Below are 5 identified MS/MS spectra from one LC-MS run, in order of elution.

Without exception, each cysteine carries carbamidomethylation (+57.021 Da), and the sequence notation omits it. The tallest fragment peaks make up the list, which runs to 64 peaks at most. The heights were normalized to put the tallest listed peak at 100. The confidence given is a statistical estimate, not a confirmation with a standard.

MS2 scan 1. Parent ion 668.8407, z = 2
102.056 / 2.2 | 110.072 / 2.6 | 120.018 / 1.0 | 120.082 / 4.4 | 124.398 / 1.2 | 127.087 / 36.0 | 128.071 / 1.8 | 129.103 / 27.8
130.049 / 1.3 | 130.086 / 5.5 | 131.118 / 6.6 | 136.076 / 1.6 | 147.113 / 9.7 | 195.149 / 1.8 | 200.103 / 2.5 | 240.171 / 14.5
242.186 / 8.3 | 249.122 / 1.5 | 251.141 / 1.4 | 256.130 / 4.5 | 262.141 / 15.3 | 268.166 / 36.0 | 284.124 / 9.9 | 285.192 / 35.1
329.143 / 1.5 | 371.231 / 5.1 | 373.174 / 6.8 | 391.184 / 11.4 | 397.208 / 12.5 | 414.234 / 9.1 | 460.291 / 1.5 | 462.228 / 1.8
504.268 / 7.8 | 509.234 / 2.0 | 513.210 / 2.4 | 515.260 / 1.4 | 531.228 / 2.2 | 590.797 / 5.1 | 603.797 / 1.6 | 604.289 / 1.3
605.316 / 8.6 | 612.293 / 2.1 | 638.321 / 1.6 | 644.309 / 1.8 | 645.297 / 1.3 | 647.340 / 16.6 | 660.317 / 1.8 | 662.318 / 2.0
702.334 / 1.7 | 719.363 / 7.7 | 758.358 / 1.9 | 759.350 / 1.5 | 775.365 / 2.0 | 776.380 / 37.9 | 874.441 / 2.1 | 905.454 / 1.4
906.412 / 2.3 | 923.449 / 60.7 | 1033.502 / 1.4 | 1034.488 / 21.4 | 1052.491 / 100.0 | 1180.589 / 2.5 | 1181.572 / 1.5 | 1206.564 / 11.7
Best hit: [Carbamyl]-LKEFGNTLEDK (98%)
Modified residues: carbamylation on the N-terminus; Calculated monoisotopic mass: 1335.6670 Da; Backbone bonds with an ion: 10 of 10; Observed mass: 1335.667 Da
Assigned peaks: 102.06 = imm E | 120.08 = imm F | 129.10 = a1 | 130.09 = y1-NH3 | 147.11 = y1 | 262.14 = y2 | 268.17 = b2-NH3 | 285.19 = b2 | 373.17 = y3-H2O | 391.18 = y3 | 397.21 = b3-NH3 | 414.23 = b3 | 462.23 = y8++ | 504.27 = y4 | 590.80 = y10++ | 605.32 = y5 | 702.33 = y6-NH3 | 719.36 = y6 | 759.35 = y7-NH3 | 776.38 = y7 | 923.45 = y8 | 1034.49 = y9-H2O | 1052.49 = y9 | 1180.59 = y10

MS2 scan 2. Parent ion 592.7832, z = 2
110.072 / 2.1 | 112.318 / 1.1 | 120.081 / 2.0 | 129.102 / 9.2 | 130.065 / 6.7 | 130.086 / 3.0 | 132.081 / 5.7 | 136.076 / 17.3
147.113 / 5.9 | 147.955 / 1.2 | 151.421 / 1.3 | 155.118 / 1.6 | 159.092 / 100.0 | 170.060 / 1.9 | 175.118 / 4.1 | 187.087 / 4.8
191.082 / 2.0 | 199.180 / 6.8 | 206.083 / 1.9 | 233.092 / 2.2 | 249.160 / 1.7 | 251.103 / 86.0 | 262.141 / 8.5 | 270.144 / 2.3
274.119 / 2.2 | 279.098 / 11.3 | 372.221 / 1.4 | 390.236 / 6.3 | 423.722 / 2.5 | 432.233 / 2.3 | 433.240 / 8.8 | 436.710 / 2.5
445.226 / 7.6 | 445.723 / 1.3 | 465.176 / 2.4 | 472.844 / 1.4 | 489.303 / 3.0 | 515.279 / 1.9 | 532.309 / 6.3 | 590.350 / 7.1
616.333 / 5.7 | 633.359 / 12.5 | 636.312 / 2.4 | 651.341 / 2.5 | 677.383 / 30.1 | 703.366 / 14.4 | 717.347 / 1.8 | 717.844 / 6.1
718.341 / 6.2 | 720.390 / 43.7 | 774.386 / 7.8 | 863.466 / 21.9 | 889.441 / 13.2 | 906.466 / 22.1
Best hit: DYWSTVK[Carbamyl]DK (90%); else [Carbamyl]-DYWSTVKDK (10%)
Modified residues: carbamylation on K7; Calculated monoisotopic mass: 1183.5510 Da; Backbone bonds with an ion: 7 of 8; Observed mass: 1183.552 Da
Assigned peaks (top candidate): 129.10 = y1-H2O | 130.09 = y1-NH3 | 136.08 = imm Y | 147.11 = y1 | 159.09 = imm W | 251.10 = a2 | 262.14 = y2 | 274.12 = int WS | 279.10 = b2 | 433.24 = y3 | 445.23 = y7-NH3++ | 465.18 = b3 | 515.28 = y4-NH3 | 532.31 = y4 | 616.33 = y5-NH3 | 633.36 = y5 | 703.37 = y6-NH3 | 720.39 = y6 | 889.44 = y7-NH3 | 906.47 = y7

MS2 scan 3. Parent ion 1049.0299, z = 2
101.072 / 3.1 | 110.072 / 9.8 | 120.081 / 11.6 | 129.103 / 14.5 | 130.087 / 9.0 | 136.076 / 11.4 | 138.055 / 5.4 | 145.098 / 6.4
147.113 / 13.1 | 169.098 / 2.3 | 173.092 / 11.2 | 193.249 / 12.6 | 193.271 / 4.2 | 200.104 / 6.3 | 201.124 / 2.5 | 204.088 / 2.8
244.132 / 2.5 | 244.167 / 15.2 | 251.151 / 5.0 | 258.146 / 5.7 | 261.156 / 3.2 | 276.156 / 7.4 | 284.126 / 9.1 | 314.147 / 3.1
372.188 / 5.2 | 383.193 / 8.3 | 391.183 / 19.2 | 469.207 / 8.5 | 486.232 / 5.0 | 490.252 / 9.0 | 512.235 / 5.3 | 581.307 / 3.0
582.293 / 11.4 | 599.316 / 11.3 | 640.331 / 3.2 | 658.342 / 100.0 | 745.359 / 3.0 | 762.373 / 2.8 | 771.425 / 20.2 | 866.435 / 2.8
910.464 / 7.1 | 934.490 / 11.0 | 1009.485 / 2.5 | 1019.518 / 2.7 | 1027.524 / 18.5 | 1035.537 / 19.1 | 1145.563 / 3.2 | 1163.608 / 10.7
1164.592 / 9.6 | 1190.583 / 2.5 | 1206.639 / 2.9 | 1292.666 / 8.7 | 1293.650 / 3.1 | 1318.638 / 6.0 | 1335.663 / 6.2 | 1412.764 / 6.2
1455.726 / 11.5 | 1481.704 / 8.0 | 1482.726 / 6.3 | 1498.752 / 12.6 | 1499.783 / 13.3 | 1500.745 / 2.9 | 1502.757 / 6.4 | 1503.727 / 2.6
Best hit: TAAQNLYEK[Carbamyl]TYLPAVDEK (99%)
Modified residues: carbamylation on K9; Calculated monoisotopic mass: 2096.0426 Da; Backbone bonds with an ion: 15 of 17; Observed mass: 2096.045 Da
Assigned peaks: 101.07 = imm Q | 129.10 = y1-H2O | 130.09 = y1-NH3 | 136.08 = imm Y | 145.10 = a2 | 147.11 = y1 | 169.10 = int PA | 173.09 = b2 | 200.10 = int AQ | 244.13 = b3 | 258.15 = y2-H2O | 276.16 = y2 | 314.15 = int AQN | 372.19 = b4 | 383.19 = int PAVD | 391.18 = y3 | 469.21 = b5-NH3 | 486.23 = b5 | 490.25 = y4 | 512.24 = int PAVDE | 581.31 = b6-H2O | 582.29 = b10++ | 599.32 = b6 | 640.33 = y6-H2O | 658.34 = y6 | 745.36 = b7-NH3 | 762.37 = b7 | 771.43 = y7 | 934.49 = y8 | 1035.54 = y9 | 1145.56 = b10-H2O | 1206.64 = y10 | 1498.75 = y12

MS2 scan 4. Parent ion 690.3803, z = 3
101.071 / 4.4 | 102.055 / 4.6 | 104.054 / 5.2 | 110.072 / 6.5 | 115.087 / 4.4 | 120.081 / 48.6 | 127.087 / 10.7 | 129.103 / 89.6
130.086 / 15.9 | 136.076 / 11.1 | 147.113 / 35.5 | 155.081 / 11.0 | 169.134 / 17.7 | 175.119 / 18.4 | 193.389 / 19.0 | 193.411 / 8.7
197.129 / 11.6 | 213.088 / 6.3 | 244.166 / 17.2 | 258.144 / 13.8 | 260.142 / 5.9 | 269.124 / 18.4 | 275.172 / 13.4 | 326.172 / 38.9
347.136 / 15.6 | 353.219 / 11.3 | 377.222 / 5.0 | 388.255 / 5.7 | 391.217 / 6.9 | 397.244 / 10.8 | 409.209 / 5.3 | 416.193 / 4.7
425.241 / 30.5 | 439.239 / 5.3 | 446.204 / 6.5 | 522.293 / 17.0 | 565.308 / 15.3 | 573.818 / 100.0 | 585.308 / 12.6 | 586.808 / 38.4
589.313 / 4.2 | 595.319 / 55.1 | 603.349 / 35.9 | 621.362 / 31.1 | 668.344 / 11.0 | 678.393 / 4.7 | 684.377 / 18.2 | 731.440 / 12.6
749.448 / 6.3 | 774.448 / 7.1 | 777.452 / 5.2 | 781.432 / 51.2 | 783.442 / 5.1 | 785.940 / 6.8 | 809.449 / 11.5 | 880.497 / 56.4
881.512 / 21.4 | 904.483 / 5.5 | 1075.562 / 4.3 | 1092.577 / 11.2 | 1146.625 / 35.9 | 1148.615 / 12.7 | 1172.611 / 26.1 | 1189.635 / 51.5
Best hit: MKPVPDLVPGNFK[Carbamyl]SQLQK (99%)
Modified residues: carbamylation on K13; Calculated monoisotopic mass: 2068.1139 Da; Backbone bonds with an ion: 11 of 17; Observed mass: 2068.119 Da
Assigned peaks: 101.07 = imm Q | 104.05 = imm M | 120.08 = imm F | 127.09 = int PG-CO | 129.10 = y1-H2O | 130.09 = y1-NH3 | 147.11 = y1 | 155.08 = int PG | 169.13 = int PV-CO | 197.13 = int PV | 213.09 = int PD | 258.14 = y2-NH3 | 260.14 = b2 | 269.12 = int PGN | 275.17 = y2 | 326.17 = int PDL | 388.26 = y3 | 391.22 = b7++ | 409.21 = int PVPD | 416.19 = int PGNF | 425.24 = int VPDL | 439.24 = b4-NH3 | 522.29 = int PVPDL | 586.81 = y10-NH3++ | 595.32 = y10++ | 603.35 = y5 | 621.36 = int PVPDLV | 668.34 = b6 | 684.38 = parent-H2O+++ | 774.45 = y6 | 781.43 = b7 | 880.50 = b8 | 904.48 = y7-NH3 | 1075.56 = y9-NH3 | 1092.58 = y9 | 1148.62 = b11 | 1172.61 = y10-NH3 | 1189.64 = y10

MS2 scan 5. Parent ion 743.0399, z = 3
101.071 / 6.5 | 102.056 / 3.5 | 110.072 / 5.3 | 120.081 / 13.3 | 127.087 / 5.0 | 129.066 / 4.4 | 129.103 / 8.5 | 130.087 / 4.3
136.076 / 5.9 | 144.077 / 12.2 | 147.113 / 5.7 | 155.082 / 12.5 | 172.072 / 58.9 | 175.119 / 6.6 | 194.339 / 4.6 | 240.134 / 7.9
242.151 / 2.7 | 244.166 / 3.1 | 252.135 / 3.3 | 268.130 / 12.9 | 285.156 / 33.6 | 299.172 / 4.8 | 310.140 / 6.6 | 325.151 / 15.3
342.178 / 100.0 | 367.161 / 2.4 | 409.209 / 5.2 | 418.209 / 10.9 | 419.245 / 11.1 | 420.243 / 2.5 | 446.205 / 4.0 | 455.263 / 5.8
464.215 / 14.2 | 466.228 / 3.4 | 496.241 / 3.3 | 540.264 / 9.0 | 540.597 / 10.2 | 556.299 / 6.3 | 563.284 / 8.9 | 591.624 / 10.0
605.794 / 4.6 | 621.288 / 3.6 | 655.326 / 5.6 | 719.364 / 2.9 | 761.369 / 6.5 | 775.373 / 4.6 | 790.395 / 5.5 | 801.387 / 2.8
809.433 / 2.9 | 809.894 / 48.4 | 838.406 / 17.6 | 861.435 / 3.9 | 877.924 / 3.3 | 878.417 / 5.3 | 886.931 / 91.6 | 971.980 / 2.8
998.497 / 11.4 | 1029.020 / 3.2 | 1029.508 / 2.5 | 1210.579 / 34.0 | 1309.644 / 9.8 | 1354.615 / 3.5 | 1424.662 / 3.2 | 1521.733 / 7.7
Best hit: [Carbamyl]-QLGLPGPPDVPDHAAYHPFR (99%)
Modified residues: carbamylation on the N-terminus; Calculated monoisotopic mass: 2226.0970 Da; Backbone bonds with an ion: 17 of 19; Observed mass: 2226.098 Da
Assigned peaks: 101.07 = imm Q | 110.07 = imm H | 120.08 = imm F | 127.09 = int PG-CO | 136.08 = imm Y | 144.08 = a1 | 155.08 = int PG | 172.07 = b1 | 175.12 = y1 | 252.14 = int PGP | 268.13 = b2-NH3 | 285.16 = b2 | 310.14 = int PPD | 325.15 = b3-NH3 | 342.18 = b3 | 367.16 = int GPPD | 409.21 = int PPDV | 419.25 = y3 | 455.26 = b4 | 464.22 = int PGPPD | 556.30 = y4 | 563.28 = int PGPPDV | 605.79 = y10++ | 621.29 = int PPDVPD | 655.33 = y11++ | 719.36 = y5 | 761.37 = y13++ | 790.40 = y6 | 801.39 = y14-NH3++ | 809.89 = y14++ | 838.41 = y15++ | 861.44 = y7 | 877.92 = y16-H2O++ | 878.42 = y16-NH3++ | 886.93 = y16++ | 971.98 = y18++ | 998.50 = y8 | 1210.58 = y10 | 1309.64 = y11 | 1424.66 = y12 | 1521.73 = y13

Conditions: The sample was prepared from Homo sapiens. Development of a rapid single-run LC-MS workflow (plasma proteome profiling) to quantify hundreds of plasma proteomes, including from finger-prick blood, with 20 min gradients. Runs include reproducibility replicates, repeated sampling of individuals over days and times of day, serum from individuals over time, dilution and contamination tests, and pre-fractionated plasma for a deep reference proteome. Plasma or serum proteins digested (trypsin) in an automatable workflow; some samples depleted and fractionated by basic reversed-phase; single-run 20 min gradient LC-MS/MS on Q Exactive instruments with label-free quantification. Protease: trypsin. Note that fragmentation was by HCD.